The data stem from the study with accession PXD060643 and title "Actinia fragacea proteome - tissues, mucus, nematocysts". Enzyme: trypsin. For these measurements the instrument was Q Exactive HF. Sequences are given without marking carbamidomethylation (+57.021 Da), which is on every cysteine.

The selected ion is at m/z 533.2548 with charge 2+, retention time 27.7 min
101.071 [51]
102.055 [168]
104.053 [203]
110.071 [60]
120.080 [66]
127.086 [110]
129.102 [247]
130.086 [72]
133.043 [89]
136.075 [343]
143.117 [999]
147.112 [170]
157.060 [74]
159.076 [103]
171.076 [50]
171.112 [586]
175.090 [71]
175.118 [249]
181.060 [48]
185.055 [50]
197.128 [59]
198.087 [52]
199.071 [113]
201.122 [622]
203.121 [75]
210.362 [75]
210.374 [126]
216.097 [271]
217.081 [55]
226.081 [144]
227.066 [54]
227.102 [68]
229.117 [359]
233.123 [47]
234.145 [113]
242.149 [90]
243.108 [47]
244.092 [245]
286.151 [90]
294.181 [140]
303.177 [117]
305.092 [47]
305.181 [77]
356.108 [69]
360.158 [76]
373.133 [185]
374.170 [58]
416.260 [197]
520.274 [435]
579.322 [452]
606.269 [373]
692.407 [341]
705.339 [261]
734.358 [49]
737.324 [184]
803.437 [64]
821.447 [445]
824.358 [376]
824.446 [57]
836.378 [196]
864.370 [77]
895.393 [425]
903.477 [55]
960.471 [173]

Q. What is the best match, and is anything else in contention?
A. GLASGCPEFK 0.99

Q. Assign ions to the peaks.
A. {"147.112": "y1 +K", "294.181": "y2 +F", "520.274": "y4 +PE", "737.324": "y6 +GC", "824.358": "y7 +S", "895.393": "y8 +A", "171.112": "b2 +GL", "242.149": "b3 +A", "129.102": "y1-H2O", "130.086": "y1-NH3", "360.158": "y6-H2O^2", "143.117": "a2", "198.087": "int(ASG-H2O)", "216.097": "int(ASG)", "305.092": "int(SGC)", "374.170": "int(PEF)", "102.055": "imm(E)", "120.080": "imm(F)", "133.043": "imm(C(cam))"}
Apparently also in the isolation window: NEELYIQR/2 at m/z 532.77, with y1 175.118, b2 244.092, y2 303.177, b3 373.133, y3 416.260, y4 579.322, y5 692.407, y6 821.447